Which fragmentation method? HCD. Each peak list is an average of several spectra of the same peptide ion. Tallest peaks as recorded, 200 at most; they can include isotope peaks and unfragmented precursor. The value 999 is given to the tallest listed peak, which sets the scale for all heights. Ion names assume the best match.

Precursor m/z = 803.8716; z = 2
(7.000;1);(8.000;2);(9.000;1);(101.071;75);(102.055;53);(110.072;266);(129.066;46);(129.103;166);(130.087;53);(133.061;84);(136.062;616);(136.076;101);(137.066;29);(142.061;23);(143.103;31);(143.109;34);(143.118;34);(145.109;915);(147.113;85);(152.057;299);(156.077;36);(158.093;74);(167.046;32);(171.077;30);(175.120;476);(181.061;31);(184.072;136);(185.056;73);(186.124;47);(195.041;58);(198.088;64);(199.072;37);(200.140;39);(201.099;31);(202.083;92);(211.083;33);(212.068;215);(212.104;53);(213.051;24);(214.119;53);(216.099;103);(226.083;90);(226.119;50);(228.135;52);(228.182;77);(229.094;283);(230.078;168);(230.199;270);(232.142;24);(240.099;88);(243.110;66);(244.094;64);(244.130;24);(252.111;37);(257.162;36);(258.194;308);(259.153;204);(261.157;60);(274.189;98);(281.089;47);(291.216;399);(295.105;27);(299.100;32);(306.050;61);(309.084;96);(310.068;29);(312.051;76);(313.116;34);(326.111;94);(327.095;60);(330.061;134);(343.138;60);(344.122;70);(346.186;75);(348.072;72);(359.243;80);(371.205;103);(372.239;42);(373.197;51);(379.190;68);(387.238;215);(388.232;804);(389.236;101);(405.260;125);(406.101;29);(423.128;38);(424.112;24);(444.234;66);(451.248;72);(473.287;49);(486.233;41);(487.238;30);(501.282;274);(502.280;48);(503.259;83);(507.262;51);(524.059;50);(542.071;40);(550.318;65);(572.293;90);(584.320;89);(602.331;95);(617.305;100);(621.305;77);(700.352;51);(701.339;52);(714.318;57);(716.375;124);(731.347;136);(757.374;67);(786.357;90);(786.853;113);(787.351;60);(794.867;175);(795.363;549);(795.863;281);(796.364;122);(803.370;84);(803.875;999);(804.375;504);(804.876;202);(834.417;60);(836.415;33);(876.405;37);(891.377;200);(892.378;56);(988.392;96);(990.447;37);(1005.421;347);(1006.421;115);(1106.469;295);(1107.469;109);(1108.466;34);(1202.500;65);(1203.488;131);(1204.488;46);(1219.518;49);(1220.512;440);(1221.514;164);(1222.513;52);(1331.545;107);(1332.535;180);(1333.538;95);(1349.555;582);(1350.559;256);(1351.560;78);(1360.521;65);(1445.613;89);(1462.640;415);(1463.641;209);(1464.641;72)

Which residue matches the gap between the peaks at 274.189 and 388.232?
The peaks are 114.043 apart, matching asparagine (N) with residue mass 114.043.

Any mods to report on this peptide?
Yes. To report: an iTRAQ 4-plex tag on the N-terminus and carbamidomethylation on C6.

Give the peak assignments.
175.120 (y1 +R); 274.189 (y2 +V); 388.232 (y3 +N); 503.259 (y4 +D); 617.305 (y5 +N); 731.347 (y6 +N); 891.377 (y7 +C(cam)); 1005.421 (y8 +N); 1106.469 (y9 +T); 1220.512 (y10 +N); 1349.555 (y11 +E); 258.194 (b1 +(itraq4)-I); 387.238 (b2 +E); 501.282 (b3 +N); 602.331 (b4 +T); 716.375 (b5 +N); 876.405 (b6 +C(cam)); 990.447 (b7 +N); 1219.518 (b9 +ND); 158.093 (y1-NH3); 257.162 (y2-NH3); 371.205 (y3-NH3); 486.233 (y4-NH3); 714.318 (y6-NH3); 988.392 (y8-NH3); 1203.488 (y10-NH3); 1331.545 (y11-H2O); 1332.535 (y11-NH3); 584.320 (b4-H2O); 1202.500 (b9-NH3); 230.199 (a1); 359.243 (a2); 473.287 (a3); 794.867 (prec-H2O^2); 795.363 (prec-NH3^2); 803.875 (prec^2); 186.124 (internal-NV-CO); 198.088 (internal-NT-H2O); 201.099 (internal-NN-CO); 202.083 (internal-ND-CO); 214.119 (internal-NV); 216.099 (internal-NT); 226.083 (internal-EN-H2O); 229.094 (internal-NN); 230.078 (internal-ND); 244.094 (internal-EN); 344.122 (internal-NND); 102.055 (immonium E); 145.109 (intact tag); 389.236 (y3 M+1); 502.280 (b3 M+1); 795.863 (prec-NH3^2 M+1); 796.364 (prec-NH3^2 M+2); 804.375 (prec^2 M+1); 804.876 (prec^2 M+2); 892.378 (y7 M+1); 1006.421 (y8 M+1); 1107.469 (y9 M+1); 1108.466 (y9 M+2); 1204.488 (y10-NH3 M+1); 1221.514 (y10 M+1); 1222.513 (y10 M+2); 1333.538 (y11-NH3 M+1); 1350.559 (y11 M+1); 1351.560 (y11 M+2)

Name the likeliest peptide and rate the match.
(itraq4)-IENTNC(cam)NNDNVR
Probability correct: 99%
Not ruled out: n/a

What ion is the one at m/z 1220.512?
The peak at m/z 1220.512 is assigned to y10, which represents the last 10 residues (NTNCNNDNVR), charge 1+.